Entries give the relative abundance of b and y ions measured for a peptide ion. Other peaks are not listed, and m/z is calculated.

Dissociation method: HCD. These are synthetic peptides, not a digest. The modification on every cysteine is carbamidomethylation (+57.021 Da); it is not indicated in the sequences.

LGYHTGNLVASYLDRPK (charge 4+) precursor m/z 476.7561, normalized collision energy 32
#1 (147.113 36) y1
#2 (171.113 145) b2
#3 (200.637 31) y3²⁺
#4 (244.166 86) y2
#5 (314.692 118) y5²⁺
#6 (372.177 99) b7²⁺
#7 (396.224 270) y6²⁺
#8 (400.267 318) y3
#9 (428.719 95) b8²⁺
#10 (439.740 370) y7²⁺
#11 (471.235 75) b4
#12 (475.259 657) y8²⁺
#13 (478.253 53) b9²⁺
#14 (513.772 26) b10²⁺
#15 (515.294 729) y4
#16 (524.283 70) y14³⁺
#17 (524.793 185) y9²⁺
#18 (572.283 22) b5
#19 (581.335 36) y10²⁺
#20 (586.637 17) b16³⁺
#21 (597.644 137) y16³⁺
#22 (628.378 999) y5
#23 (638.356 27) y11²⁺
#24 (666.867 33) y12²⁺
#25 (717.391 65) y13²⁺
#26 (743.347 859) b7
#27 (785.920 49) y14²⁺
#28 (791.441 489) y6
#29 (856.431 556) b8
#30 (878.473 664) y7
#31 (949.510 646) y8
#32 (955.500 66) b9
#33 (1026.537 21) b10
#34 (1048.579 48) y9
#35 (1113.569 26) b11

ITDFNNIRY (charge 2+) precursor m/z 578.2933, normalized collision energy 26
#1 (182.081 70) y1
#2 (215.139 324) b2
#3 (330.166 93) b3
#4 (338.182 98) y2
#5 (413.714 26) y6²⁺
#6 (451.266 45) y3
#7 (471.227 23) y7²⁺
#8 (477.234 20) b4
#9 (487.756 40) b8²⁺
#10 (521.751 101) y8²⁺
#11 (565.309 91) y4
#12 (591.277 17) b5
#13 (679.352 237) y5
#14 (705.320 10) b6
#15 (818.404 15) b7
#16 (826.421 268) y6
#17 (941.448 999) y7
#18 (974.505 20) b8
#19 (1042.495 550) y8

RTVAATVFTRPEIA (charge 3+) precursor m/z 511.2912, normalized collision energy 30
#1 (203.139 80) y2
#2 (300.677 35) b6²⁺
#3 (417.229 48) y7²⁺
#4 (428.262 145) b4
#5 (429.234 55) y4
#6 (499.299 272) b5
#7 (552.320 169) b10²⁺
#8 (585.336 100) y5
#9 (600.346 644) b6
#10 (665.367 838) b12²⁺
#11 (686.383 487) y6
#12 (699.415 398) b7
#13 (721.909 237) b13²⁺
#14 (833.452 999) y7
#15 (932.520 103) y8

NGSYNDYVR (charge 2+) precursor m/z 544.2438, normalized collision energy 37
#1 (172.072 364) b2
#2 (175.119 563) y1
#3 (259.104 107) b3
#4 (274.187 210) y2
#5 (415.196 12) y6²⁺
#6 (437.251 712) y3
#7 (552.278 472) y4
#8 (666.321 999) y5
#9 (829.384 838) y6
#10 (916.416 476) y7
#11 (973.437 282) y8

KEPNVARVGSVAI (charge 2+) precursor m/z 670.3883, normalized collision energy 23
#1 (132.102 31) y1
#2 (203.139 71) y2
#3 (258.145 165) b2
#4 (446.261 22) y5
#5 (476.272 113) b9²⁺
#6 (519.788 20) b10²⁺
#7 (541.819 815) y11²⁺
#8 (545.329 31) y6
#9 (568.309 53) b5
#10 (569.322 217) b11²⁺
#11 (604.841 328) b12²⁺
#12 (606.341 107) y12²⁺
#13 (701.430 36) y7
#14 (772.468 118) y8
#15 (795.447 23) b7
#16 (871.536 49) y9
#17 (894.516 18) b8
#18 (951.537 33) b9
#19 (985.579 34) y10
#20 (1082.632 999) y11
#21 (1211.674 96) y12

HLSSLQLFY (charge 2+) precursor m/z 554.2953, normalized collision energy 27
#1 (182.081 276) y1
#2 (251.150 38) b2
#3 (269.653 23) b5²⁺
#4 (329.150 343) y2
#5 (333.682 248) b6²⁺
#6 (338.182 12) b3
#7 (390.224 146) b7²⁺
#8 (425.214 26) b4
#9 (442.234 19) y3
#10 (463.758 18) b8²⁺
#11 (538.298 112) b5
#12 (570.292 4) y4
#13 (666.357 782) b6
#14 (779.441 999) b7
#15 (926.509 198) b8

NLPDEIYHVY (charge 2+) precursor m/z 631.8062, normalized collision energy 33
#1 (182.081 109) y1
#2 (228.134 439) b2
#3 (281.150 168) y2
#4 (325.187 51) b3
#5 (418.208 714) y3
#6 (518.243 921) y8²⁺
#7 (569.257 9) b5
#8 (574.785 21) y9²⁺
#9 (581.272 340) y4
#10 (694.356 138) y5
#11 (823.398 214) y6
#12 (938.425 344) y7
#13 (1035.478 999) y8

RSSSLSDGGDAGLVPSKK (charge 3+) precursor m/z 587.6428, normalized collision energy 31
#1 (147.113 88) y1
#2 (230.150 39) y4²⁺
#3 (244.140 14) b2
#4 (266.148 23) b5²⁺
#5 (275.208 60) y2
#6 (279.684 17) y5²⁺
#7 (309.664 17) b6²⁺
#8 (336.226 15) y6²⁺
#9 (362.240 44) y3
#10 (364.737 59) y7²⁺
#11 (367.177 19) b7²⁺
#12 (395.688 78) b8²⁺
#13 (400.255 125) y8²⁺
#14 (418.204 134) b4
#15 (424.199 60) b9²⁺
#16 (457.769 55) y9²⁺
#17 (459.293 999) y4
#18 (481.712 129) b10²⁺
#19 (486.280 35) y10²⁺
#20 (514.790 67) y11²⁺
#21 (517.231 75) b11²⁺
#22 (531.289 341) b5
#23 (545.742 141) b12²⁺
#24 (558.361 349) y5
#25 (572.304 28) y12²⁺
#26 (602.284 42) b13²⁺
#27 (615.820 20) y13²⁺
#28 (618.321 191) b6
#29 (671.445 108) y6
#30 (728.466 490) y7
#31 (733.348 272) b7
#32 (790.369 89) b8
#33 (799.504 157) y8
#34 (847.390 138) b9
#35 (962.417 403) b10
#36 (971.552 40) y10
#37 (1028.573 31) y11
#38 (1033.454 51) b11
#39 (1090.476 356) b12
#40 (1143.600 18) y12
#41 (1203.560 140) b13
#42 (1230.632 13) y13
#43 (1302.628 30) b14

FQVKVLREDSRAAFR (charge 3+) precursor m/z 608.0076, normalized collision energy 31
#1 (175.119 51) y1
#2 (276.134 72) b2
#3 (310.685 4) y5²⁺
#4 (354.201 999) y6²⁺
#5 (375.203 9) b3
#6 (393.224 4) y3
#7 (411.714 34) y7²⁺
#8 (464.262 21) y4
#9 (476.236 4) y8²⁺
#10 (503.298 2) b4
#11 (554.286 5) y9²⁺
#12 (610.828 11) y10²⁺
#13 (660.363 15) y11²⁺
#14 (679.881 7) b11²⁺
#15 (707.395 7) y6
#16 (715.399 7) b12²⁺
#17 (724.410 32) y12²⁺
#18 (750.918 3) b13²⁺
#19 (773.944 35) y13²⁺
#20 (824.452 15) b14²⁺
#21 (837.974 2) y14²⁺
#22 (1115.621 182) b9

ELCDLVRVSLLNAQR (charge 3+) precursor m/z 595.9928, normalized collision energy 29
#1 (175.119 51) y1
#2 (243.134 65) b2
#3 (244.632 5) y4²⁺
#4 (301.174 12) y5²⁺
#5 (303.178 11) y2
#6 (374.215 76) y3
#7 (488.258 324) y4
#8 (528.817 222) y9²⁺
#9 (578.352 309) y10²⁺
#10 (601.342 225) y5
#11 (634.893 283) y11²⁺
#12 (692.407 601) y12²⁺
#13 (714.426 113) y6
#14 (772.422 999) y13²⁺
#15 (801.458 99) y7
#16 (828.964 47) y14²⁺
#17 (900.526 40) y8
#18 (1072.546 9) b9
#19 (1185.630 9) b10